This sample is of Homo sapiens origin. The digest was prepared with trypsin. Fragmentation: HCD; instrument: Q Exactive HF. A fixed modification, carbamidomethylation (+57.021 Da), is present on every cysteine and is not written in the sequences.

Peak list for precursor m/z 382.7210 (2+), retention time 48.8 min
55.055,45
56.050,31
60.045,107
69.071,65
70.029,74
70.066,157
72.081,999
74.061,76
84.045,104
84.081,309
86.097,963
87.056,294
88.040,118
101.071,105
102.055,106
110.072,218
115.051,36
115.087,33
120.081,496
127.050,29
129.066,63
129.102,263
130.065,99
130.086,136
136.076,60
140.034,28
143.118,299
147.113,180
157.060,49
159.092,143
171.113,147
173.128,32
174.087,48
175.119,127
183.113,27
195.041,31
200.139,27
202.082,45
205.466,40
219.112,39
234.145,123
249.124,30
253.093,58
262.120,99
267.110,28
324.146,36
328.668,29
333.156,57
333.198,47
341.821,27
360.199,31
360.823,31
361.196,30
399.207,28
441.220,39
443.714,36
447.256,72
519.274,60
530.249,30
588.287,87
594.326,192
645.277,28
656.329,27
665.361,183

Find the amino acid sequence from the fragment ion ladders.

Charge 2+ and m/z 382.7210 put the neutral mass of the precursor at 763.427 Da.

Take water plus a proton (19.018) as the start and read the y series from the C-terminus:
y1 147.113: +128.095 = K
y2 234.145: +87.032 = S
y4 447.256: +213.111 = a gap (could be G + R, or N + V, in either order)
y5 594.326: +147.070 = F
y6 665.361: +71.035 = A
Delta (MH+ - last y): 99.07 = V

The steps fix VAF[gap 213.111]SK, where a mass stands for residues that they leave open.

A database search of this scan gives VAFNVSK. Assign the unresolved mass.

NV accounts for the 213.111 gap (calc. 213.111).
Whole peptide: calculated 763.423 Da, measured 763.427.

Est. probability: 0.99
What each peak is: 72.081 = immonium V, 120.081 = immonium F, 84.081 = immonium K-NH3, 143.118 = a2, 87.056 = immonium N, 129.102 = y1-H2O, 594.326 = y5, 665.361 = y6, 147.113 = y1, 171.113 = b2, 130.086 = y1-NH3, 234.145 = y2, 60.045 = immonium S, 447.256 = y4, 333.156 = internal AFN